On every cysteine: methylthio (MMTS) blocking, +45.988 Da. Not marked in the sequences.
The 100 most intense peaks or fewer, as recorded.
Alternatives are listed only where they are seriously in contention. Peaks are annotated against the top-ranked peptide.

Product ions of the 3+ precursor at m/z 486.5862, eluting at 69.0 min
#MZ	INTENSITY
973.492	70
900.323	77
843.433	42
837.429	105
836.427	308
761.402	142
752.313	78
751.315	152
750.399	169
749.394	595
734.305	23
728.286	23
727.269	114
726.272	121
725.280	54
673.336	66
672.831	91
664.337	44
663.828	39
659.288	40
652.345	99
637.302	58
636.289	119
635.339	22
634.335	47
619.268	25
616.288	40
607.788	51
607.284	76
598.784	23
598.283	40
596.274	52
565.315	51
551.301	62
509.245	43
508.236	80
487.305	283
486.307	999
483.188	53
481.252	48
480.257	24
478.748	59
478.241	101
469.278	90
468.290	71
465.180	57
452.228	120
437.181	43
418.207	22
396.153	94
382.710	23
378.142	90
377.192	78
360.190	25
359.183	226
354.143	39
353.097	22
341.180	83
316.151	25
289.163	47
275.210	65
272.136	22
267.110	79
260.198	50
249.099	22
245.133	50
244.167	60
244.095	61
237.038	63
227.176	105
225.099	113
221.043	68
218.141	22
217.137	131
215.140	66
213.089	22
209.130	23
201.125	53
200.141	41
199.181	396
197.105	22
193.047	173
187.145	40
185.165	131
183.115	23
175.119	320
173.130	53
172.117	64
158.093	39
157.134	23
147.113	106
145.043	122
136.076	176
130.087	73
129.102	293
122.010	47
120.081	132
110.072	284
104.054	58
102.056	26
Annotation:
| m/z | ion |
|---|---|
| 175.119 | y1+ |
| 289.163 | y2+ |
| 452.228 | y3+ |
| 565.315 | y4+ |
| 652.345 | y5+ |
| 749.394 | y6+ |
| 836.427 | y7+ |
| 973.492 | y8+ |
| 616.288 | y10++ |
| 672.831 | y11++ |
| 227.176 | b2+ |
| 158.093 | y1-NH3+ |
| 272.136 | y2-NH3+ |
| 634.335 | y5-H2O+ |
| 478.241 | y8-H2O++ |
| 607.284 | y10-H2O++ |
| 663.828 | y11-H2O++ |
| 199.181 | a2+ |
| 354.143 | int EHS |
| 378.142 | int EEH-H2O |
| 396.153 | int EEH |
| 483.188 | int EEHS |
| 102.056 | imm(E) |
| 110.072 | imm(H) |
| 136.076 | imm(Y) |
| 478.748 | y8-H2O++ isotope |
| 607.788 | y10-H2O++ isotope |
| 635.339 | y5-H2O+ isotope |
| 673.336 | y11++ isotope |
| 750.399 | y6+ isotope |
| 837.429 | y7+ isotope |
Assignment: LLEEHSPSLYNR, probability 0.99
Calculated mass: 1456.7310 Da
Mass error: +3.9 ppm
Intensity explained: 39%
Bonds covered: 10 of 11
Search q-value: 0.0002
Source protein: GTPase-activating protein GYP5 (GYP5, Q12344)

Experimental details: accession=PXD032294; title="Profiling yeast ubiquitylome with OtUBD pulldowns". The sample was obtained from Saccharomyces cerevisiae. Yeast grown in YPD to mid-log phase and lysed by cryogrinding with NEM. Lysate was native or urea-denatured, then pulled down with OtUBD or control resin and eluted with glycine pH 2.5. Proteins were MMTS-alkylated, trypsin-digested and analysed by LC-MS/MS on a Q Exactive. The digest was prepared with trypsin. Spectra were acquired on Q Exactive.